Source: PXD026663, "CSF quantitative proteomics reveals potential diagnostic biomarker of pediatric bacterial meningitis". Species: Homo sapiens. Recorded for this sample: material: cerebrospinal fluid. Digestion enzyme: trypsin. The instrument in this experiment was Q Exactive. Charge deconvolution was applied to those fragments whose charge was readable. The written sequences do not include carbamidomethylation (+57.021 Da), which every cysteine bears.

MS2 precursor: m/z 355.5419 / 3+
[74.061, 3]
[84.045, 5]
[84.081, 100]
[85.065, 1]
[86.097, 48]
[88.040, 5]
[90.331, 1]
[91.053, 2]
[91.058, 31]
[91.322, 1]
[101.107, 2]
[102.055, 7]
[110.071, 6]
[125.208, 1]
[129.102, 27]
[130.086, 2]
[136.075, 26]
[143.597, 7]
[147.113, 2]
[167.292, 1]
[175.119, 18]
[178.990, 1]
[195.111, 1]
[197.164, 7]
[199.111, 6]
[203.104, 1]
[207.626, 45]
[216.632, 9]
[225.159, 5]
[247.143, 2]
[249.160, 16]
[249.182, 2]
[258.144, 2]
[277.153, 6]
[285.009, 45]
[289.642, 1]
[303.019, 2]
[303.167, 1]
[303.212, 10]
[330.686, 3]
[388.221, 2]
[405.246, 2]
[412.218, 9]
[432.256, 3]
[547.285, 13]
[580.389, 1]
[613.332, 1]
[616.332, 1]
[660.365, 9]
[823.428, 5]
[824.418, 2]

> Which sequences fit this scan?
KIYLDEKR, probability 0.99

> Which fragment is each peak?
imm. K-NH3 at 84.081 | imm. L/I at 86.097 | y3-H2O++ at 207.626 | imm. Y at 136.075 | y1+ at 175.119 | int. IY-CO at 249.160 | y4+ at 547.285 | y2+ at 303.212 | y3++ at 216.632 | y5+ at 660.365 | y6++ at 412.218 | imm. E at 102.055 | y2-NH3++ at 143.597 | int. IY at 277.153 | imm. E-H2O at 84.045 | b2-NH3+ at 225.159 | imm. D at 88.040 | y6+ at 823.428 | y3+ at 432.256 | y5++ at 330.686 | int. EK at 258.144 | b3-NH3+ at 388.221 | a1+ at 101.107 | b3+ at 405.246 | b5-NH3+ at 616.332

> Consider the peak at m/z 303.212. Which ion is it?
The peak at m/z 303.212 is the ion y2+, which here means the last 2 residues (KR), charge 1+.

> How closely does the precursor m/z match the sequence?
We calculate m/z 355.5415, so the error is +1.2 ppm.

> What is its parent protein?
SPARC-like protein 1 (SPARCL1, Q14515), residues 559 to 566.

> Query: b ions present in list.
b3.